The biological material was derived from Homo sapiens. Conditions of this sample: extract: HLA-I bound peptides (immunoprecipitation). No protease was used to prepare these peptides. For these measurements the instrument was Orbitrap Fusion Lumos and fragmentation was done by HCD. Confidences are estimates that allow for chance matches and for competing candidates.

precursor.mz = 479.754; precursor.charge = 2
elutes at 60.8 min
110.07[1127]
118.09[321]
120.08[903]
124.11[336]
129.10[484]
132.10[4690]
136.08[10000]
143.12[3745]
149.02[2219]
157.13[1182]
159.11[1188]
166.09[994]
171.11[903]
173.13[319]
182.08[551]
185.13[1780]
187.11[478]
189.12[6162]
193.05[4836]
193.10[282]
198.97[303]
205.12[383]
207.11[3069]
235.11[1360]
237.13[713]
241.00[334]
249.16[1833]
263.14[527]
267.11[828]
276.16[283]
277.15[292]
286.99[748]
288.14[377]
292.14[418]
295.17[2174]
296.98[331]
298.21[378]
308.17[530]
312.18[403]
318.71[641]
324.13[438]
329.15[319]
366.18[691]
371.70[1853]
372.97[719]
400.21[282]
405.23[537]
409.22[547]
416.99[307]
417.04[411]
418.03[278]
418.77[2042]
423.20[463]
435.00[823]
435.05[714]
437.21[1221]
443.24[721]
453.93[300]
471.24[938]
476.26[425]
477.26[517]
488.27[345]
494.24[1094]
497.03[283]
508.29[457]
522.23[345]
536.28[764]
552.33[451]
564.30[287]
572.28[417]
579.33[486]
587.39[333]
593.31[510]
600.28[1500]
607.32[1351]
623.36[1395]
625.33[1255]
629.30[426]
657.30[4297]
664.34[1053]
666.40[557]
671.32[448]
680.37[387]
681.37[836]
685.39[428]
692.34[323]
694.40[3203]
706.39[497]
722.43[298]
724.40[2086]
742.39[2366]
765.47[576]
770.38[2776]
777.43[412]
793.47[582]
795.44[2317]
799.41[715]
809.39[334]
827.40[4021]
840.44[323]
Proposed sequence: YAVHEGLGL, probability 0.99
Elemental formula: C44H67N11O13 | Calculated mass: 957.4920 Da | Intensity explained: 52% | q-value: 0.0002 | Neutral mass: 957.493 Da | Stretches of unproven order: none
Annotated peaks:
* 110.07 = imm(H)
* 132.10 = y1
* 136.08 = imm(Y)
* 171.11 = y2-H2O
* 189.12 = y2
* 207.11 = a2
* 235.11 = b2
* 237.13 = int(VH)
* 267.11 = int(HE)
* 308.17 = int(AVH)
* 324.13 = int(HEG)
* 329.15 = b6(2+)
* 366.18 = int(VHE)
* 423.20 = int(VHEG)
* 437.21 = int(AVHE)
* 443.24 = a4
* 471.24 = b4
* 488.27 = y5
* 572.28 = a5
* 600.28 = b5
* 607.32 = y6-H2O
* 625.33 = y6
* 629.30 = a6
* 657.30 = b6
* 706.39 = y7-H2O
* 724.40 = y7
* 742.39 = a7
* 770.38 = b7
* 777.43 = y8-H2O
* 795.44 = y8
* 799.41 = a8
* 809.39 = b8-H2O
* 827.40 = b8
Likely co-fragmented peptide: RQAPVAAVF (2+), giving y1 166.09, b5 552.33, b6 623.36, b7 694.40, b8 793.47